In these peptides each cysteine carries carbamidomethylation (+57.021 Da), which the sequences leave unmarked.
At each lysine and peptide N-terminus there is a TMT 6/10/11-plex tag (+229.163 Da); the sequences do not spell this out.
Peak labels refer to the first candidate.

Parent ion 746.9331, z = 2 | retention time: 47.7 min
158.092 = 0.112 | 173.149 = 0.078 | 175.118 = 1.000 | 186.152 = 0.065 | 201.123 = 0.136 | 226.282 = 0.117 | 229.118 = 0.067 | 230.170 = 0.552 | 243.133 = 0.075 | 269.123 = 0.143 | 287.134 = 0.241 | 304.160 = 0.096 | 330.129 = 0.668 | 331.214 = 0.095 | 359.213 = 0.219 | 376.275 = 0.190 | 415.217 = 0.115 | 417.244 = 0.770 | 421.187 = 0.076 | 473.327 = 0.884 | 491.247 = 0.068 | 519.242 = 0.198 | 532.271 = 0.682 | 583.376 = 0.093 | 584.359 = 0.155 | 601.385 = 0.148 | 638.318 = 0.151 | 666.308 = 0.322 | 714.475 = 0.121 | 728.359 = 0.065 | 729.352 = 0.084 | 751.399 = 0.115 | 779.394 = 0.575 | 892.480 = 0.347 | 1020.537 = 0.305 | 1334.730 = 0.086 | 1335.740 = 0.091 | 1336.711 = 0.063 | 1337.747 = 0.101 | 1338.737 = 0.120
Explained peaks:
* 376.275 = y1 +K
* 473.327 = y2 +P
* 601.385 = y3 +Q
* 714.475 = y4 +I
* 359.213 = b1 +E
* 519.242 = b2 +C
* 666.308 = b3 +F
* 779.394 = b4 +L
* 892.480 = b5 +I
* 1020.537 = b6 +Q
* 583.376 = y3-H2O
* 584.359 = y3-NH3
* 331.214 = a1
* 491.247 = a2
* 638.318 = a3
* 751.399 = a4
* 421.187 = internal CFL
* 230.170 = tag ion
Ranked matches:
#1 ECFLIQPK - 99%
Modified residues: only the fixed ones | Elemental formula: C63[13C]8H115N13[15N]2O17S | Theoretical neutral mass: 1491.8525 Da | Cleavages seen: 7 of 7 | Source protein: Protein CMSS1 (CMSS1, Q9BQ75) | Species: Homo sapiens | Neutral mass: 1491.852 Da

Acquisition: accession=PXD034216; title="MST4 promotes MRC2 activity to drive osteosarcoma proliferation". Sampled organism(s): Homo sapiens. Sample conditions: strain: SaOS-2; material: osteosarcoma cells; tmt mix: MST4 overexpression and empty vector control, three replicates each. enzyme=trypsin. These are HCD spectra acquired on Orbitrap Fusion.